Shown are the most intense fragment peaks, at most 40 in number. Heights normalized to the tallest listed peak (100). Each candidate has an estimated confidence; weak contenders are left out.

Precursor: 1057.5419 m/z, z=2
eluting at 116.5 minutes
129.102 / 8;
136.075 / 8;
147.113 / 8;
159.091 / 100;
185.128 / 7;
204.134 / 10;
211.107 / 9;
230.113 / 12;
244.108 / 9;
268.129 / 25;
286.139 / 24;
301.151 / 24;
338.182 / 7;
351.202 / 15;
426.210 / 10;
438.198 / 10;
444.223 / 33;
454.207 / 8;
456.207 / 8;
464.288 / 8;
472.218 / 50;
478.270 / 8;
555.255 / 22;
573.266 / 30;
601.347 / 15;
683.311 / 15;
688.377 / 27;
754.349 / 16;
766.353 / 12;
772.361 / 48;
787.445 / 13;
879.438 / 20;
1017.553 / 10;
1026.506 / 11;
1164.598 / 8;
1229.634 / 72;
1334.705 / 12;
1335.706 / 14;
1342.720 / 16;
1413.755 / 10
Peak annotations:
  147.113 y1+
  204.134 y2+
  351.202 y3+
  464.288 y4+
  601.347 y5+
  688.377 y6+
  787.445 y7+
  1017.553 y9+
  1229.634 y11+
  1342.720 y12+
  1413.755 y13+
  286.139 b3+
  472.218 b4+
  573.266 b5+
  772.361 b7+
  129.102 y1-H2O+
  211.107 b2-H2O+
  268.129 b3-H2O+
  454.207 b4-H2O+
  555.255 b5-H2O+
  683.311 b6-H2O+
  754.349 b7-H2O+
  444.223 a4+
  185.128 int. AL
  230.113 int. TQ
  244.108 int. GW
  301.151 int. TQA
  338.182 int. SHL
  159.091 imm(W)
Top hit: (+27.99)-ISGWTQALPDMVVSHLFGK (90%)
Modifications: formylation on the N-terminus
Formula: C97H148N24O27S
Backbone bonds with an ion: 14 of 18
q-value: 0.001
Source protein: Protein NDRG1 (NDRG1, Q92597)
Organism: Homo sapiens
Measured neutral mass: 2113.069 Da

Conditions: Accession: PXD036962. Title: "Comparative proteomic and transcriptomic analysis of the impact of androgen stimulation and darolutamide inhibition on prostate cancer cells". Sample source (organism): Homo sapiens. Sample conditions: strain: VCaP; material: prostate cancer cell line. Proteins were subjected to digestion with trypsin. The spectra come from Q Exactive Plus, and fragmentation was by HCD.